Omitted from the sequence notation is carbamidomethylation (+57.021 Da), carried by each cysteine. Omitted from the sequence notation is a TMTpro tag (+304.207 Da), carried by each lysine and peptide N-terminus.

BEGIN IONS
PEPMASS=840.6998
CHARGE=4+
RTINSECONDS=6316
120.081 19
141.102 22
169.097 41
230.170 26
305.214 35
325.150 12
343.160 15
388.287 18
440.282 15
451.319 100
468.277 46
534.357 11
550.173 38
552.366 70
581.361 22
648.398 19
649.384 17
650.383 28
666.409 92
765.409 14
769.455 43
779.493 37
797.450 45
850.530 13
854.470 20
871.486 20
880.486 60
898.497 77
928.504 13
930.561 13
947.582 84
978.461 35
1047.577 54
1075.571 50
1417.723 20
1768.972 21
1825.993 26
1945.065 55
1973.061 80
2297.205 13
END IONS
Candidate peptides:
* YLS(ph)FTPPEKDGFPSGTPALNTK	0.98
Modifications: phosphorylation on S3 | Elemental formula: C133[13C]21H239N28[15N]6O46P | Mass error: +0.9 ppm | Explained intensity: 71% | Backbone bonds with an ion: 8 of 21 | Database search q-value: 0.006 | Protein's organism: Mus musculus
Labelled peaks:
120.081	imm. F
141.102	int. PA-CO
169.097	int. PA
305.214	tag ion
343.160	int. PSGT
440.282	a1
451.319	y1
468.277	b1
534.357	y2-H2O
552.366	y2
581.361	b2
648.398	y3-H2O
649.384	y3-NH3
650.383	b3-H3PO4
666.409	y3
779.493	y4
797.450	b4-H3PO4
850.530	y5
871.486	int. PPEKD
898.497	b5-H3PO4
928.504	int. PPEKDG
930.561	y6-NH3
947.582	y6
978.461	b5-H2O
1768.972	b10-H3PO4
1825.993	b11-H3PO4
1973.061	b12-H3PO4

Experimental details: The sample was prepared from Mus musculus. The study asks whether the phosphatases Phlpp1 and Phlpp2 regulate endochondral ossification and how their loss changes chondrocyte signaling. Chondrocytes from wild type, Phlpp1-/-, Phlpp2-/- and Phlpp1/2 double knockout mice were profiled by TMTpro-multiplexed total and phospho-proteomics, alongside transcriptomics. Sample details: material: chondrocytes; extract: phosphopeptide enriched (Fe-NTA); fraction: 08. Proteolytic enzyme: trypsin. Acquisition was done on Orbitrap Fusion Lumos.